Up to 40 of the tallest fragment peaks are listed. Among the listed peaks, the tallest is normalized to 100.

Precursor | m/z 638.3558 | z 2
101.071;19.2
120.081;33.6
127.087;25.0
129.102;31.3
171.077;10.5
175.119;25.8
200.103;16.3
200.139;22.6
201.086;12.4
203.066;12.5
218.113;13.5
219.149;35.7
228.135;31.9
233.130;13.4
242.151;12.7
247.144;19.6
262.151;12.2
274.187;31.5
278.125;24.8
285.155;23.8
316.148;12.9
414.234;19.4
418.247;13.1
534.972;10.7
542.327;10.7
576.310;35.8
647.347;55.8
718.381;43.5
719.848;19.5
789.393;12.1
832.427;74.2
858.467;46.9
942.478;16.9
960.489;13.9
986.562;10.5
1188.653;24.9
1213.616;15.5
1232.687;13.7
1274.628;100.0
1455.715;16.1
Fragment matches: y2 218.113, y4 414.234, y5 542.327, y8 858.467, b2 247.144, b3 418.247, y2-H2O 200.103, y2-NH3 201.086, a2 219.149, Imm-Q 101.071, Imm-F 120.081
Peptide candidates:
1. VFK[Carbamyl]STQKPVQA | 90%
Mass error: -1.0 ppm
Intensity explained: 24%
Cleavages seen: 5 of 10
Protein's organism: Pseudomonas aeruginosa
Measured neutral mass: 1274.697 Da
Residues the ladder does not order: V1-F2, S4-Q6, P8-V9, Q10-A11

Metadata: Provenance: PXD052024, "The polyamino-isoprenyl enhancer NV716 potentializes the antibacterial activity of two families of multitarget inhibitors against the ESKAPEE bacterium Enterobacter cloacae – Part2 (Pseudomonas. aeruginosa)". Sample origin: Pseudomonas aeruginosa BWHPSA046. Sample conditions: strain: PAO1; material: total cell lysate; extract: streptavidin enrichment of desthiobiotin-clicked proteins. The proteins had been digested by trypsin. Measurements were performed with Q Exactive Plus as the instrument. Fragments with a clear isotope pattern were recalculated as singly charged ions.